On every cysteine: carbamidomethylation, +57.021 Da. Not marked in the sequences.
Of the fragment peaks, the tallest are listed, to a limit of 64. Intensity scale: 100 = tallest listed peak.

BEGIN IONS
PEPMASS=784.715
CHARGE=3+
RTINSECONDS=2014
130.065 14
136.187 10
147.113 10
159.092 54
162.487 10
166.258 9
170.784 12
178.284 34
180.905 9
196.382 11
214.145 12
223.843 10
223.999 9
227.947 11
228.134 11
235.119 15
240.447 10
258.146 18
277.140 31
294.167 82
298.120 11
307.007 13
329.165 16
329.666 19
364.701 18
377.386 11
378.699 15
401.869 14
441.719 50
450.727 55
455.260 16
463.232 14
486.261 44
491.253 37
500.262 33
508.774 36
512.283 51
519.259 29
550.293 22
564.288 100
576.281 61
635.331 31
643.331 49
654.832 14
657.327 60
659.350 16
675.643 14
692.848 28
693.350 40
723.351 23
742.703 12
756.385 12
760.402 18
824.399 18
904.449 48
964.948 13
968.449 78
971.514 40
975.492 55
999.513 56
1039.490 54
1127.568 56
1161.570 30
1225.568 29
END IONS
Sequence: HRPHEVGSVQWAGSTFGPM(ox)QK
Probability: 99%
Monoisotopic mass: 2351.1229 Da; Explained intensity: 74%; Bond coverage: 13 of 20; Observed mass: 2351.123 Da
Peak labels:
147.113,y1
159.092,Imm-W
228.134,int. VQ
235.119,int. PH
258.146,y2-17
277.140,b2-17
294.167,b2
329.165,b5^2
378.699,b6^2
441.719,b8-18^2
450.727,b8^2
455.260,y4-64
463.232,int. PHEV
491.253,b9-18^2
500.262,b9^2
512.283,y5-64
519.259,y4
564.288,b10^2
576.281,y5
657.327,b5
659.350,y6-64
692.848,b12^2
693.350,b12^2+i
723.351,y6
756.385,b6
760.402,y7-64
824.399,y7
904.449,y9-64
968.449,y9
971.514,a9
975.492,y10-64
999.513,b9
1039.490,y10
1127.568,b10
1161.570,y11-64
1225.568,y11

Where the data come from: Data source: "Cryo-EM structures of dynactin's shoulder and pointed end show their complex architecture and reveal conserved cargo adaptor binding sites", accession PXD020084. Species of origin: Homo sapiens. Structural study of the dynactin complex combining cryo-EM with crosslinking mass spectrometry to build models of the shoulder and pointed end. Purified dynactin was crosslinked with BS3, digested, and crosslinked peptides were enriched by strong cation exchange and size exclusion chromatography fractionation before LC-MS/MS; crosslinks support subunit assignment. The protein sample was treated with trypsin for digestion. Analysis was carried out on Orbitrap Fusion Lumos.